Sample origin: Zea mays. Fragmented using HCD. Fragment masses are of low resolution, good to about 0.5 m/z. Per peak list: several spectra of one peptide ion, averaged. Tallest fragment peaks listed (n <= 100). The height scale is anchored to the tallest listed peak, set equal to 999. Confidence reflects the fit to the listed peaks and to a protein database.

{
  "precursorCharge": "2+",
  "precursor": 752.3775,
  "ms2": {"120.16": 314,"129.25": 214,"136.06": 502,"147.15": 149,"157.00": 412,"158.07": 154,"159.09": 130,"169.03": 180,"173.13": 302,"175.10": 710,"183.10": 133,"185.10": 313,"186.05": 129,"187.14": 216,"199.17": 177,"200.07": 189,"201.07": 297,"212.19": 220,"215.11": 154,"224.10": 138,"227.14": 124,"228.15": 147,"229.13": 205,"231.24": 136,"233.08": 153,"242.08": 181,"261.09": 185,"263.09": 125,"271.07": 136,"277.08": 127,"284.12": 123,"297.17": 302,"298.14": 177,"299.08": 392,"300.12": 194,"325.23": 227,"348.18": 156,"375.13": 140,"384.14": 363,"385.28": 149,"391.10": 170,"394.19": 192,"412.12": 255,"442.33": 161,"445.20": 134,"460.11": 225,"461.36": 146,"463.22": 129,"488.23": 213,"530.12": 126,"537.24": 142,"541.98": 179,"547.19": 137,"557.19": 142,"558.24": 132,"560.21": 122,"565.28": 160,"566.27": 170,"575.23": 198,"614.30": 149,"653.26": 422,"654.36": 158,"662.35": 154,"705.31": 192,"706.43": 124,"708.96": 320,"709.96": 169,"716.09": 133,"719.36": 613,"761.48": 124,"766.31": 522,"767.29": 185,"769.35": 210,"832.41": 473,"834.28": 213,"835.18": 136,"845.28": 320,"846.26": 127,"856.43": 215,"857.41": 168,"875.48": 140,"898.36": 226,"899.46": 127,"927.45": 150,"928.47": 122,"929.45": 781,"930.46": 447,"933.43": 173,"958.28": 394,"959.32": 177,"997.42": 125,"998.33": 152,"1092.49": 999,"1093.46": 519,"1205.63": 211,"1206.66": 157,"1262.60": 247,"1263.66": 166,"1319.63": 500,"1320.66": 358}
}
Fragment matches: {"175.10": "y(1) +R", "566.27": "y(4) +YLD", "653.26": "y(5) +S", "766.31": "y(6) +L", "929.45": "y(7) +Y", "1092.49": "y(8) +Y", "1205.63": "y(9) +L", "1262.60": "y(10) +G", "1319.63": "y(11) +G", "708.96": "y(12)(2+) +P", "185.10": "b(2) +SP", "242.08": "b(3) +G", "299.08": "b(4) +G", "412.12": "b(5) +L", "575.23": "b(6) +Y", "224.10": "b(3)-18", "394.19": "b(5)-18", "557.19": "b(6)-18", "271.07": "a(4)", "157.00": "a(2) or y(1)-18", "384.14": "y(6)(2+) or a(5)", "136.06": "imm. Y", "654.36": "y(5) iso1", "767.29": "y(6) iso1", "930.46": "y(7) iso1", "1093.46": "y(8) iso1", "1206.66": "y(9) iso1", "1263.66": "y(10) iso1", "1320.66": "y(11) iso1"}
Candidate: SPGGLYYLSYLDR
Estimated confidence: 99%
Next best: -
Mods: none | Elemental formula: C70H102N16O21 | Order not fixed by the main ion series: Y10-D12